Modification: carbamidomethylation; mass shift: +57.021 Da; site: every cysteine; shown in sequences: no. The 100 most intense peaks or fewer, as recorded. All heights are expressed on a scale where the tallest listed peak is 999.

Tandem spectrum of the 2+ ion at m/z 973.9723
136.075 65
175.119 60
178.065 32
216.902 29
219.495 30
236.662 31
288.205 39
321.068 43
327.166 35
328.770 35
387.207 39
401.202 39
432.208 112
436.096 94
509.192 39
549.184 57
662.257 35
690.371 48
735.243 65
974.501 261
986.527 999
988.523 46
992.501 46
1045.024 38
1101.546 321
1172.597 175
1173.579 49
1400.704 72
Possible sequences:
1. LLCCDLADPAQTAETLR (99%)
Mods: only the fixed ones
Formula: C80H135N23O29S2
Monoisotopic mass: 1945.9237 Da
Error: +3.2 ppm
Share of listed intensity explained: 68%
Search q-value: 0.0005
Residues the ladder does not order: L1-C3, P9-Q11, T12-T15
What each peak is:
175.119 y1 +R
288.205 y2 +L
690.371 y6
986.527 y9 +PAQ
1101.546 y10 +D
1172.597 y11 +A
1400.704 y13 +DL
387.207 b3 +LLC
662.257 b5 +CD
321.068 internal CC
436.096 internal CCD
549.184 internal LCCD

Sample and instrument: Sampled organism(s): Pseudomonas aeruginosa BWHPSA046. The sample: strain: PAO1; material: total cell lysate; extract: streptavidin enrichment of desthiobiotin-clicked proteins. Proteolysis was carried out with trypsin. MS used: Q Exactive Plus. Fragment m/z values are singly charged equivalents where a charge could be assigned, and as recorded otherwise.